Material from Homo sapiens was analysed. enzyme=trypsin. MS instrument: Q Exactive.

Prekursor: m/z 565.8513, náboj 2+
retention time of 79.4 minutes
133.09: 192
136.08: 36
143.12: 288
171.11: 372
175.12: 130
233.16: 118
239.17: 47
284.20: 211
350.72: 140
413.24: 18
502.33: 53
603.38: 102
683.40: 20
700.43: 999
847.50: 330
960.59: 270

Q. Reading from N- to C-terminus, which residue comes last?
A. R, arginine.

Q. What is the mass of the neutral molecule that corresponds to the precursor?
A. Neutral mass: 1129.688 Da; formula: (m/z − 1.00728) × 2.

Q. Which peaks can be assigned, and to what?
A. 700.43 is y6, 171.11 is b2, 847.50 is y7, 143.12 is a2, 960.59 is y8, 284.20 is b3, 350.72 is y6^2+, 175.12 is y1, 603.38 is y5, 502.33 is y4, 683.40 is y6-NH3, 413.24 is int. PTTL

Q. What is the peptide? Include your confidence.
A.
1. AVLFPTTLIR	99%

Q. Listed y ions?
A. y1, y4, y5, y6, y7 and y8.

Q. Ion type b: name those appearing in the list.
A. b2 and b3.

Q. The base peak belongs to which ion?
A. m/z 700.43 = y6; the last 6 residues (PTTLIR), charge 1+.

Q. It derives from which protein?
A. Protein LEG1 homolog (LEG1, Q6P5S2), residues 249 to 258.